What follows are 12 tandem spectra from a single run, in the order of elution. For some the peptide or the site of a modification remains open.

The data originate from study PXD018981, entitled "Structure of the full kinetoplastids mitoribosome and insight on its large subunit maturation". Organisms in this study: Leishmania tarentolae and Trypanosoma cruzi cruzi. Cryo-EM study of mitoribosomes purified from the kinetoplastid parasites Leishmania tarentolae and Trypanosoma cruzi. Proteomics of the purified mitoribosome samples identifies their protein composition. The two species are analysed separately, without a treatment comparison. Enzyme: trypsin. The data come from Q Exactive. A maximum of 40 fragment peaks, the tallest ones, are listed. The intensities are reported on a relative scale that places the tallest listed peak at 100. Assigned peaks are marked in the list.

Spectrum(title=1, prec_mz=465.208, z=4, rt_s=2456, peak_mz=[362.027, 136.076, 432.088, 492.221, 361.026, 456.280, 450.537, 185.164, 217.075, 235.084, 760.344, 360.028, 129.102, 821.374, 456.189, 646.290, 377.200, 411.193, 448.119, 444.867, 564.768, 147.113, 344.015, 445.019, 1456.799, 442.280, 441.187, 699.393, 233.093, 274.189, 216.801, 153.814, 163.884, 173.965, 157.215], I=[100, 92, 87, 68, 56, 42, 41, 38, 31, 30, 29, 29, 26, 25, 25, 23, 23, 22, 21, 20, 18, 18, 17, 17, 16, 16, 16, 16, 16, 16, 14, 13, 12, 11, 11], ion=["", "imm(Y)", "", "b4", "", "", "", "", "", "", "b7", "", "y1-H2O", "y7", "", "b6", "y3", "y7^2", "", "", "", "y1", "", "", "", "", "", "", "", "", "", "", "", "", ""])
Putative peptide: YRDGPGNYNSGYHTEK (90%)
Formula: C80H112N24O28
Backbone bonds with an ion: 6 of 15

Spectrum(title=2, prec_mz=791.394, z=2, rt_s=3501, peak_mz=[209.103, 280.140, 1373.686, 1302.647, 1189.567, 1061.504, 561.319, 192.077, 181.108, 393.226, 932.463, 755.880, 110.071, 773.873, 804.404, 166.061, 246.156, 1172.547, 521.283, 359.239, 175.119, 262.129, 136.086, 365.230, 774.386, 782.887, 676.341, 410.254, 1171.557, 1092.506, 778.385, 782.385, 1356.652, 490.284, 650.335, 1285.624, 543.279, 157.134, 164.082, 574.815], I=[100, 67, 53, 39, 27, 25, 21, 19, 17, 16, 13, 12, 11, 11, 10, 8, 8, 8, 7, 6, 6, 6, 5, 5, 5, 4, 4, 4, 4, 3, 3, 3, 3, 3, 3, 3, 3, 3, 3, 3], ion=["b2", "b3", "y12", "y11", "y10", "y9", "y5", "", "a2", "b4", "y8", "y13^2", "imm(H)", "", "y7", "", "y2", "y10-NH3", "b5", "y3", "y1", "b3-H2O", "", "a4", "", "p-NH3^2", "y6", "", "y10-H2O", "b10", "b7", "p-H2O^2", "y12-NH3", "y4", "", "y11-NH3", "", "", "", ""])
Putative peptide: AHALQEQQDAMIAR (99%)
Formula: C65H108N22O22S
Backbone bonds with an ion: 13 of 13

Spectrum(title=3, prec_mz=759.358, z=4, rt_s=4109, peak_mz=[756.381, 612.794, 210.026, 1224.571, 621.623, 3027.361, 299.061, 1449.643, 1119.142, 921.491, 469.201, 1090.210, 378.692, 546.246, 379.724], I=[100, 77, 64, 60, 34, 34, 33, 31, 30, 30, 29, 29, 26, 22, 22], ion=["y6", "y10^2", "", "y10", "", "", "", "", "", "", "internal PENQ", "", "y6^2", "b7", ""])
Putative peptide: GGSATTAEQKQQNQFYAPENQPISM(+15.99)HR (60%)

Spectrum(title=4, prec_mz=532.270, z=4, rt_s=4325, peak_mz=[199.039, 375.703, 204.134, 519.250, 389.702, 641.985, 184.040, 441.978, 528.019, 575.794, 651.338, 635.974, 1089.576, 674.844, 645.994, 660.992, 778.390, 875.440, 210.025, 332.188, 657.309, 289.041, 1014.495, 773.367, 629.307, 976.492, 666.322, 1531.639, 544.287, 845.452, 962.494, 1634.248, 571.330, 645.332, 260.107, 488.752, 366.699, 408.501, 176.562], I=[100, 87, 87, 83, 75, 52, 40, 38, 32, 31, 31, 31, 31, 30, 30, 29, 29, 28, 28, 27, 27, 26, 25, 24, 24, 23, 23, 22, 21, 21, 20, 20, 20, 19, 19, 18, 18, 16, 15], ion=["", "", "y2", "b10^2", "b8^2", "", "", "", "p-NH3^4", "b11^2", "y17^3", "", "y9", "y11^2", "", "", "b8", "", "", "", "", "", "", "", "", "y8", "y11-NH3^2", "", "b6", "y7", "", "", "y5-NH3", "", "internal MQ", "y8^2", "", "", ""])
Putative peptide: SSGVRGPHMQLMQERLDGK (90%)
Formula: C87H148N30O28S2
Backbone bonds with an ion: 7 of 18

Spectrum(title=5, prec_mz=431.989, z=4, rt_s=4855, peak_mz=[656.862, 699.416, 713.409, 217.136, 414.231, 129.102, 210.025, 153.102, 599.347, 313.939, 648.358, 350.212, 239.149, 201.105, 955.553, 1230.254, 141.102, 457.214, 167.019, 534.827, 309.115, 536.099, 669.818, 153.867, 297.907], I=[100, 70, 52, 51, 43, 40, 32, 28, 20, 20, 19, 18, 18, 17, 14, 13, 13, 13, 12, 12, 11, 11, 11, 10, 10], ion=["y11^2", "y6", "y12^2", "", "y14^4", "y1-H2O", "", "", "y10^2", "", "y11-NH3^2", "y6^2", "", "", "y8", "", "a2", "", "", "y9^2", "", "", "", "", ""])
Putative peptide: APMIDELQKPLRGEK (90%)
Formula: C75H129N21O23S
Backbone bonds with an ion: 7 of 14

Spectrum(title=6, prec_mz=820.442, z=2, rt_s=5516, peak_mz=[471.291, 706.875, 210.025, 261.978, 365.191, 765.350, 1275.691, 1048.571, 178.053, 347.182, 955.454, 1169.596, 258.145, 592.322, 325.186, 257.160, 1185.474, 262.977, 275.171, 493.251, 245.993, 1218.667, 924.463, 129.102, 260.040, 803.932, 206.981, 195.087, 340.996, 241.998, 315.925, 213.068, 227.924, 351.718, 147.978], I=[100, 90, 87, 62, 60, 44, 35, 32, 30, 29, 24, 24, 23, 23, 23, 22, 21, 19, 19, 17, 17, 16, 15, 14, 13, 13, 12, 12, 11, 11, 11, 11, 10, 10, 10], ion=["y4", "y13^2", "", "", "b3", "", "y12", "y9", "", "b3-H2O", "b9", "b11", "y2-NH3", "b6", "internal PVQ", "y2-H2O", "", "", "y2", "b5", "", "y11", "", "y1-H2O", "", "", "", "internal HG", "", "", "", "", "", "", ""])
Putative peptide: NLHGAVFTDLTPVQK (99%)
Formula: C74H118N20O22
Backbone bonds with an ion: 8 of 14

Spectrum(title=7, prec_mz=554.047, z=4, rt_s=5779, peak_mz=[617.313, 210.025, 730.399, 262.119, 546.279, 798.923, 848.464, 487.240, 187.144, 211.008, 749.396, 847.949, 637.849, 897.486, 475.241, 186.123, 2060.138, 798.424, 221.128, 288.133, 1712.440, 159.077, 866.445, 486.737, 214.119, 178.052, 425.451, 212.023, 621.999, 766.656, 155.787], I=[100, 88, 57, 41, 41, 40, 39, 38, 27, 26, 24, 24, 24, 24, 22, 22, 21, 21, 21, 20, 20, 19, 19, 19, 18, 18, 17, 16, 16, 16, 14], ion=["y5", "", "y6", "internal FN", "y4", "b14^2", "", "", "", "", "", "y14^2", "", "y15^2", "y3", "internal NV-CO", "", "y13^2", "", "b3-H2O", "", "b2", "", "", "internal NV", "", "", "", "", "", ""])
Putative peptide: GTFNVVVHRDTEKLAAWNR (90%)
Formula: C98H153N31O28
Backbone bonds with an ion: 8 of 18

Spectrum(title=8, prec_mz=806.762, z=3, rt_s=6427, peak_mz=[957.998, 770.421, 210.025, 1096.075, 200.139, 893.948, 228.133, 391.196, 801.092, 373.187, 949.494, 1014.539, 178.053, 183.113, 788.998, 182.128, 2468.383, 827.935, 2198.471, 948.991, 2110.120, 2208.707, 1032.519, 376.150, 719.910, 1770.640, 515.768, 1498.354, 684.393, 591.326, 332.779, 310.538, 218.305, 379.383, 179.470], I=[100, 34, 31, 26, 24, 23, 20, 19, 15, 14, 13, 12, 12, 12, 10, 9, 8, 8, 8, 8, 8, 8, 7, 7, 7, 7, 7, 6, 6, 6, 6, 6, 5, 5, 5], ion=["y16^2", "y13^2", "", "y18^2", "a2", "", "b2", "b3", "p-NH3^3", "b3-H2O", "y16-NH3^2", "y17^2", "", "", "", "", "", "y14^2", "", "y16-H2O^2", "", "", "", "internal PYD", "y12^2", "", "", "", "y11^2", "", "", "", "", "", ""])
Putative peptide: QVYLPYDTAPTPLELERERK (90%)
Formula: C109H172N28O34
Backbone bonds with an ion: 7 of 19

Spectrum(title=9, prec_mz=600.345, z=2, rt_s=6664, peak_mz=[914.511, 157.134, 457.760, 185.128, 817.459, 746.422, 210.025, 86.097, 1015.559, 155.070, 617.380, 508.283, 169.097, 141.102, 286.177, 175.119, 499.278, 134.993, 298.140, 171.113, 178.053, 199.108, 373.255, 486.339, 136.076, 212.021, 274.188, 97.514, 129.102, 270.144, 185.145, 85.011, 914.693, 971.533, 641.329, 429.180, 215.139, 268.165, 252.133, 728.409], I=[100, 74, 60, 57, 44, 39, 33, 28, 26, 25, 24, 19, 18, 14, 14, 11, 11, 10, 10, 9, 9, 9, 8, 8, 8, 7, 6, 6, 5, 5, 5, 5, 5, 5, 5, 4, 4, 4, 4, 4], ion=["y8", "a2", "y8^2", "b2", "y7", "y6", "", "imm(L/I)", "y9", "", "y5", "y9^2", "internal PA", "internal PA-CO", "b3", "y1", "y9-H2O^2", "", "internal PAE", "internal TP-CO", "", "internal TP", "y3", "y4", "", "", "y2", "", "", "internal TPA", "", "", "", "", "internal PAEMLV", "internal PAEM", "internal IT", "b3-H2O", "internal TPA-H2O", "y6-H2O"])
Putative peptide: AITPAEMLVVR (99%)
Formula: C53H94N14O15S
Backbone bonds with an ion: 9 of 10

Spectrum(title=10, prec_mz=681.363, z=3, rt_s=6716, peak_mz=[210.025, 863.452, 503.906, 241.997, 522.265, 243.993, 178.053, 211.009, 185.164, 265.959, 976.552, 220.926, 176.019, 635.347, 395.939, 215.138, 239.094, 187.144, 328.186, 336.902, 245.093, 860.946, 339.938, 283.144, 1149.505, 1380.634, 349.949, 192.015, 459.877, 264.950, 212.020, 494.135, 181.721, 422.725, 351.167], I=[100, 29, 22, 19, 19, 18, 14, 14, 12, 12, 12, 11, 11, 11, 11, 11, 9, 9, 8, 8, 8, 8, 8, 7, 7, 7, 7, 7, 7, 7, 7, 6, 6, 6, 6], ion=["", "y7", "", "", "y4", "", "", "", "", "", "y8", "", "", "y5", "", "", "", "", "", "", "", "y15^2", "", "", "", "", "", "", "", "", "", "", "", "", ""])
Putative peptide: ALHSM(+15.99)PGKEVLDLISPRY (90%)
Formula: C91H148N24O27S
Backbone bonds with an ion: 5 of 17

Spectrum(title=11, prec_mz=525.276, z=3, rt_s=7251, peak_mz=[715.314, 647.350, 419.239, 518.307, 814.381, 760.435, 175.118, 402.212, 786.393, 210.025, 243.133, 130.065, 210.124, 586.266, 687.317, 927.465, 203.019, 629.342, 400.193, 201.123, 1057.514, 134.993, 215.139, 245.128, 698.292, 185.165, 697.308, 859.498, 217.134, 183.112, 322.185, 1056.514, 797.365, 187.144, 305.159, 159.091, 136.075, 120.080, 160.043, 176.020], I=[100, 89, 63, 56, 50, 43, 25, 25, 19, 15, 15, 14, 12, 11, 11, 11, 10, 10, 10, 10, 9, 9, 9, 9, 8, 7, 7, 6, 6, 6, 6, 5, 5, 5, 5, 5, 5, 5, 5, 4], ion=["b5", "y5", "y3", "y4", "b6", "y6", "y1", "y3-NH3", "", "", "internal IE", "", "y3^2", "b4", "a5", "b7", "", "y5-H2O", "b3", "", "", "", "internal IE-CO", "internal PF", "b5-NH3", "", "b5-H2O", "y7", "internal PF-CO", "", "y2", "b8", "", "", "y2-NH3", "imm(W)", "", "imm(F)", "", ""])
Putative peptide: QRDWEVIEVPFR (99%)
Formula: C72H108N20O20
Backbone bonds with an ion: 9 of 11

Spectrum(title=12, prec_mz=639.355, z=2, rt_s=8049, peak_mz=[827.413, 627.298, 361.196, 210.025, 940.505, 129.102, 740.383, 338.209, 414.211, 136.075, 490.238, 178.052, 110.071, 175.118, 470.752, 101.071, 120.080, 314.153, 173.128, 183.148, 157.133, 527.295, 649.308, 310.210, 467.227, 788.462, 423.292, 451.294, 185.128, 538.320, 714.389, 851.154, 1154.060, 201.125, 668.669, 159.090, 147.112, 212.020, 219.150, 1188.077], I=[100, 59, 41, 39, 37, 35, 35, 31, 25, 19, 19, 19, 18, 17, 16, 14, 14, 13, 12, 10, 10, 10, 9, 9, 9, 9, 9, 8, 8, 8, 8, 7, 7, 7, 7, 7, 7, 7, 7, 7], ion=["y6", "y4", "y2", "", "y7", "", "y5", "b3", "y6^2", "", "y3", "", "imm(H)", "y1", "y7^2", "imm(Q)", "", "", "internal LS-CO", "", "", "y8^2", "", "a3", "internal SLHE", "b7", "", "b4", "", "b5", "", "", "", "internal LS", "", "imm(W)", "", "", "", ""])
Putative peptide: (-17.03)-QLLLSLHEWR (99%)
Formula: C60H92N16O15
Backbone bonds with an ion: 8 of 9